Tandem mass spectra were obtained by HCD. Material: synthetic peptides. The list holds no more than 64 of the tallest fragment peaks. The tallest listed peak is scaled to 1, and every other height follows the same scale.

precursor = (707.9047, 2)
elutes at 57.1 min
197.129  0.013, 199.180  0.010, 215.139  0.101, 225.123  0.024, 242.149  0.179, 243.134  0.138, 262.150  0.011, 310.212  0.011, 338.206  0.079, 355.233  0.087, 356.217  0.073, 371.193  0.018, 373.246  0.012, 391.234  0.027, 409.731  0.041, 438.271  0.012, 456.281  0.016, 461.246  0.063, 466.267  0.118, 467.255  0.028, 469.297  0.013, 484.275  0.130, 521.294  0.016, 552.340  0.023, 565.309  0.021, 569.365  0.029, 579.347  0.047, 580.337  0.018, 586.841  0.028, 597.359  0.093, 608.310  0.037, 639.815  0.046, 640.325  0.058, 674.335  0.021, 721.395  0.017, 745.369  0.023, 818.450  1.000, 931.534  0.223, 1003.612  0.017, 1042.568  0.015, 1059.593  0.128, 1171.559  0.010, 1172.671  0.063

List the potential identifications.
EILQLPLFGAASR
Confidence in the match: 99%

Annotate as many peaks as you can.
215.139 [a2], 225.123 [b2-H2O], 242.149 [int. LQ], 243.134 [b2], 262.150 [y2], 338.206 [b3-H2O], 355.233 [int. ILQ], 356.217 [b3], 409.731 [y8 2+], 456.281 [a4], 461.246 [y5], 466.267 [y9 2+], 484.275 [b4], 521.294 [y10-H2O 2+], 569.365 [a5], 579.347 [b5-H2O], 580.337 [b5-NH3], 586.841 [y11 2+], 597.359 [b5], 608.310 [y6], 721.395 [y7], 818.450 [y8], 931.534 [y9], 1042.568 [y10-NH3], 1059.593 [y10], 1172.671 [y11]

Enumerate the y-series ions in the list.
y2, y5, y6, y7, y8, y9, y10 and y11.